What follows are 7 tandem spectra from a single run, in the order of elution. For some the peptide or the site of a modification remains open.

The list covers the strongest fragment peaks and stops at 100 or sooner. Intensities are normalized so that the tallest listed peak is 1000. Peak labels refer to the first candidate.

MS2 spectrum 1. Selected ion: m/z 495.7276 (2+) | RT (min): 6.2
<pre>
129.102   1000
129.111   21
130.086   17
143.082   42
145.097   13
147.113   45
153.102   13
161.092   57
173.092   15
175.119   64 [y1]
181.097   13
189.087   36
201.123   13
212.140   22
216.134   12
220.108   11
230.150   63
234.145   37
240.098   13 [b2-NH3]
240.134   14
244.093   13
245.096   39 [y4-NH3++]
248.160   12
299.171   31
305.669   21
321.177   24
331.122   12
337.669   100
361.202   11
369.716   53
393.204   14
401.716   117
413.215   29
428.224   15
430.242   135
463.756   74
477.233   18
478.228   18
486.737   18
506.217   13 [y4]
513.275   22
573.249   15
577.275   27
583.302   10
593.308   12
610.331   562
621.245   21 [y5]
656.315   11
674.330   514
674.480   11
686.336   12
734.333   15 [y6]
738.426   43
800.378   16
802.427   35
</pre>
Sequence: QQLDDSER, moderate

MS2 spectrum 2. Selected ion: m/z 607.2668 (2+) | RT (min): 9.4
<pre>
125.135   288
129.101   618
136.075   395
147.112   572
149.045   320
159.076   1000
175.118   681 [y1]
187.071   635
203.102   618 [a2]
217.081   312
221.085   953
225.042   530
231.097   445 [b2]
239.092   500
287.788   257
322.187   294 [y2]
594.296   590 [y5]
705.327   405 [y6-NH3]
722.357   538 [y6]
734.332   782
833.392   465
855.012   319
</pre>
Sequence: TENM[Oxidation]QGNTFR, high

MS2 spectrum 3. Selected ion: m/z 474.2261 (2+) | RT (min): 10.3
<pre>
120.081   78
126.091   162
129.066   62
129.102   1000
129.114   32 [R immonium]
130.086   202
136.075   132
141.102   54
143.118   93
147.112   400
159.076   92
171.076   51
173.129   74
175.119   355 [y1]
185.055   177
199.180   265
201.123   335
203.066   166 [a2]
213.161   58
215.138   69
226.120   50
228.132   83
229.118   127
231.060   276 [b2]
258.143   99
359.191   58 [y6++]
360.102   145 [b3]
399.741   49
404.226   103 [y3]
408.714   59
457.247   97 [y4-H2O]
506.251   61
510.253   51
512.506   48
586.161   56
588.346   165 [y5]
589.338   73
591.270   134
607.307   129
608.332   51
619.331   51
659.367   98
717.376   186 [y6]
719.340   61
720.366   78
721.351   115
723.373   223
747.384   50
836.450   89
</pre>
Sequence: DDEIATQR, low

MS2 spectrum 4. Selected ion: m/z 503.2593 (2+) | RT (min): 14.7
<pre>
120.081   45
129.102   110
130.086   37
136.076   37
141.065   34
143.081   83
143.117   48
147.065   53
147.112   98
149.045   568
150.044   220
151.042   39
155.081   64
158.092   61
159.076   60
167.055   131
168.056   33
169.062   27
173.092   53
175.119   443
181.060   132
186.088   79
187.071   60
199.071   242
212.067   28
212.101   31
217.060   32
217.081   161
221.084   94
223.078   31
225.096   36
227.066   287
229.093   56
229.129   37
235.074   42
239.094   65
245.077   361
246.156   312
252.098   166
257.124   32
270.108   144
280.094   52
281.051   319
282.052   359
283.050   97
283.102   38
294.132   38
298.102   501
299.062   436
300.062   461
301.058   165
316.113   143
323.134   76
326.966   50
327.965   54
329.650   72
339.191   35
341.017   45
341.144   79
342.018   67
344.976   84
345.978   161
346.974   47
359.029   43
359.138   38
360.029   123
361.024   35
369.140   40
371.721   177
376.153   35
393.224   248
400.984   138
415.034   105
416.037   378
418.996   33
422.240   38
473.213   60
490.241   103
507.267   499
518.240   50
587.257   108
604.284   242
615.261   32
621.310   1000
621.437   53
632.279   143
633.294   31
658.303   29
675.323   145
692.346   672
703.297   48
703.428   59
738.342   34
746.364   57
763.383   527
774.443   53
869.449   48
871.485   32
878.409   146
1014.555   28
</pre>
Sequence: not identified
Part of the spectrum fits: EDAANNFAR (2+, m/z 504.23): y1 175.119, b2 245.077, y2 246.156, b3 316.113, y3 393.224, y4 507.267, y5 621.310, y6 692.346, y7 763.383, y8 878.409

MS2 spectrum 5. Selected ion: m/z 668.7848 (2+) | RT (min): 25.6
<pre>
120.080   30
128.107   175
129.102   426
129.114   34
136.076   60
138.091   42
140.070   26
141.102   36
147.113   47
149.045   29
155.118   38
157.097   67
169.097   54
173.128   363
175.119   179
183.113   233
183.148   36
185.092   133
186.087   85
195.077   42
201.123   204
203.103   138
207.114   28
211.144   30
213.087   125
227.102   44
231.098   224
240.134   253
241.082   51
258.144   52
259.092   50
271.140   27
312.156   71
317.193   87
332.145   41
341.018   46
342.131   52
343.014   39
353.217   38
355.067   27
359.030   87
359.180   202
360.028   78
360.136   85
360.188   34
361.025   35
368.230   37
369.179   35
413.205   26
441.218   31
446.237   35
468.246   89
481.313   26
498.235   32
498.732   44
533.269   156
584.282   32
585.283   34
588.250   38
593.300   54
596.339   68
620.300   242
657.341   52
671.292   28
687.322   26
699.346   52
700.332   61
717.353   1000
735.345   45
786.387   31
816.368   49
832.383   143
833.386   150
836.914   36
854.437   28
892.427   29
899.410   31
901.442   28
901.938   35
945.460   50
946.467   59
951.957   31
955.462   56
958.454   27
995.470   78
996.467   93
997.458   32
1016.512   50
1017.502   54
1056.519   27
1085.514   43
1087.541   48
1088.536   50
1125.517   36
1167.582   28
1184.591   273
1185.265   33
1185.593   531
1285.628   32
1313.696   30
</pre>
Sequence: no confident match

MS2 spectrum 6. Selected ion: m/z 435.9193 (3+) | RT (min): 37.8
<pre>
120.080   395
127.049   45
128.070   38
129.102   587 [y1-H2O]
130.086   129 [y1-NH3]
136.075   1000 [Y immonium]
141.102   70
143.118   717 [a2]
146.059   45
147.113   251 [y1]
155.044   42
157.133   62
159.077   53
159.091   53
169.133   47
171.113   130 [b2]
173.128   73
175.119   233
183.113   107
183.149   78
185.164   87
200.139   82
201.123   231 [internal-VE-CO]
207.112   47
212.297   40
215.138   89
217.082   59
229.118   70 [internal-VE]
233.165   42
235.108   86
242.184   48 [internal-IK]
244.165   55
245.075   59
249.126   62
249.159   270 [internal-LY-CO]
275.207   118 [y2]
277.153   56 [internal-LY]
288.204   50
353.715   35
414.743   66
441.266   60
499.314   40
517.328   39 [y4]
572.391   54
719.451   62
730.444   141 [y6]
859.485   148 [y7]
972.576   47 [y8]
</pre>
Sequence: GLYLENVEIKK, high

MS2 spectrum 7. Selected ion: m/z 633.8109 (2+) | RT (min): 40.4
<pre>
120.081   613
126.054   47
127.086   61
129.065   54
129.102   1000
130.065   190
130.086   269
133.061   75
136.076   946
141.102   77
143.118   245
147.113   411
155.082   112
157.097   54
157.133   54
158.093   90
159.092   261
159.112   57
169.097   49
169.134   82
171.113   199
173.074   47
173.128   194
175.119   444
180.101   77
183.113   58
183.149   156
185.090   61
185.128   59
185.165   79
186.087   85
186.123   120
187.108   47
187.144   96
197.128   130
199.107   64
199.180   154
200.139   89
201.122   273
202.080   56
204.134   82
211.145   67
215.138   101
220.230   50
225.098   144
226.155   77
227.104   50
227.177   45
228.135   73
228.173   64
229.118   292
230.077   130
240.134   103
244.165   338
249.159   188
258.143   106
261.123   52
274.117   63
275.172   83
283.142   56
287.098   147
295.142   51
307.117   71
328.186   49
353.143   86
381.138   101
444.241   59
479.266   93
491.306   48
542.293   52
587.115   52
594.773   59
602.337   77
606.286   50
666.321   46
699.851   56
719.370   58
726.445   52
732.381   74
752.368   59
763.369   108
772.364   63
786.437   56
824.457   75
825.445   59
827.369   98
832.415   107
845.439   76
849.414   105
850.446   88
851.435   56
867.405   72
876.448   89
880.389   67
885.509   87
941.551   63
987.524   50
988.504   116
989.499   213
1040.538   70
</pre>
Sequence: no confident match

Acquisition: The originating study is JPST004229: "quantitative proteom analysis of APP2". Derived from Arabidopsis thaliana. The study examines how Rubisco large subunit (RbcL) in Arabidopsis is processed at its N-terminus by chloroplast aminopeptidases (MetAP1C, AMPP2) and the acetyltransferase GNAT7. It asks how disrupting this pathway affects Rubisco assembly, stimulation and stability. This dataset is a quantitative proteome analysis related to AMPP2. Proteolytic enzyme: trypsin. The peptide ions were fragmented by HCD; the mass spectrometer was Orbitrap Exploris 480.